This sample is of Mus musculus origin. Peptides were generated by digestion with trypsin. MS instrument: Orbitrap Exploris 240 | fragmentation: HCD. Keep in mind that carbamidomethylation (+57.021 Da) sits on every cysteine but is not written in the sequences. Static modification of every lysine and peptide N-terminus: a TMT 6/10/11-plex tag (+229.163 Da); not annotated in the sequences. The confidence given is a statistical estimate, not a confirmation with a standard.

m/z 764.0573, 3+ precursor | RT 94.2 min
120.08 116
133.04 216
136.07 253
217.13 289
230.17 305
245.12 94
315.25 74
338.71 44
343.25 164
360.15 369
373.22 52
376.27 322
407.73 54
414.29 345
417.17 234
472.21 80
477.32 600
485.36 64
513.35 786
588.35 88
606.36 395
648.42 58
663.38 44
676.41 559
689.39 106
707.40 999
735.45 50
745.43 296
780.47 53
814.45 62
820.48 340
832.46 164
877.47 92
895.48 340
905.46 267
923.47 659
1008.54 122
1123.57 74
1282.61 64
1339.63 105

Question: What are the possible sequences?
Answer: IAVYSCPFDGMITETK - 0.99

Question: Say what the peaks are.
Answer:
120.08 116 immonium F
133.04 216 immonium C(cam)
136.07 253 immonium Y
217.13 289 internal-PF-CO
230.17 305 intact tag
245.12 94 internal-PF
315.25 74 a1+
338.71 44 unknown
343.25 164 b1+
360.15 369 internal-PFD
373.22 52 unknown
376.27 322 y1+
407.73 54 unknown
414.29 345 b2+
417.17 234 internal-PFDG
472.21 80 unknown
477.32 600 y2+
485.36 64 a3+
513.35 786 b3+
588.35 88 y3-H2O+
606.36 395 y3+
648.42 58 a4+
663.38 44 unknown
676.41 559 b4+
689.39 106 y4-H2O+
707.40 999 y4+
735.45 50 unknown
745.43 296 b5-H2O+
780.47 53 unknown
814.45 62 unknown
820.48 340 y5+
832.46 164 unknown
877.47 92 unknown
895.48 340 a6+
905.46 267 b6-H2O+
923.47 659 b6+
1008.54 122 y7+
1123.57 74 y8+
1282.61 64 b9+
1339.63 105 b10+

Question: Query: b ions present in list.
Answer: b1, b2, b3, b4, b6, b9 and b10.

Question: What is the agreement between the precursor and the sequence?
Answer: The error is -12.7 ppm relative to the theoretical m/z of 764.0670.